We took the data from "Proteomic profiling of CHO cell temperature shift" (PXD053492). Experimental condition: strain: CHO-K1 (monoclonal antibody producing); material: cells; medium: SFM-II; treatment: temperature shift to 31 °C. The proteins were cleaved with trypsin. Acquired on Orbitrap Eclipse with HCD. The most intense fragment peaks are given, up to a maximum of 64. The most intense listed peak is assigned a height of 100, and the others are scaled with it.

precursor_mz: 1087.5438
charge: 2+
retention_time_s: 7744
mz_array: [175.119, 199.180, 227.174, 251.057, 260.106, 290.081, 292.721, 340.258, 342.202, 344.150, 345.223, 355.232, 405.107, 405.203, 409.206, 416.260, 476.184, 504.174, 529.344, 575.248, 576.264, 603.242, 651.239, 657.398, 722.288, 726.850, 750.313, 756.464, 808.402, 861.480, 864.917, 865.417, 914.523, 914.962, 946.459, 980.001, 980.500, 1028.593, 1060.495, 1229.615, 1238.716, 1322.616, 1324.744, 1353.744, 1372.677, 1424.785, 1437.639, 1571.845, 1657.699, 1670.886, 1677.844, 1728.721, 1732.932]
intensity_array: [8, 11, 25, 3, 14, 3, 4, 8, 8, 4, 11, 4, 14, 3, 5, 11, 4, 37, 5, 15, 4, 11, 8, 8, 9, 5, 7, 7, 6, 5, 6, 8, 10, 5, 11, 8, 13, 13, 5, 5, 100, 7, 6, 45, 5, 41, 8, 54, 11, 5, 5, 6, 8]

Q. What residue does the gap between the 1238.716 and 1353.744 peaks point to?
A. The distance between the peaks is 115.028, which fits the residue mass of aspartate (D), 115.027.

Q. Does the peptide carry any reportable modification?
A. Yes - carbamidomethylation on C2.

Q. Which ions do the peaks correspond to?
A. 175.119 = y1, 260.106 = b2, 290.081 = int C[Carbamidomethyl]E, 345.223 = y3, 355.232 = int LAGL, 405.107 = int C[Carbamidomethyl]ED, 416.260 = y4, 504.174 = b4, 529.344 = y5, 575.248 = a5, 603.242 = b5, 657.398 = y6, 750.313 = b6, 756.464 = y7, 1238.716 = y12, 1353.744 = y13, 1424.785 = y14, 1571.845 = y15

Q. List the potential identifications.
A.
#1 VC[Carbamidomethyl]EDVFADPLNSAVQLAGLR	0.99

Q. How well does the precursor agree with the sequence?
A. m/z calculated: 1087.5492. Resulting error: -4.9 ppm.

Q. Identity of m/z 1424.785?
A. Ion y14 is the peak at m/z 1424.785: the last 14 residues (ADPLNSAVQLAGLR), charge 1+.

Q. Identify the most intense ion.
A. Ion y12 is the peak at m/z 1238.716: the last 12 residues (PLNSAVQLAGLR), charge 1+.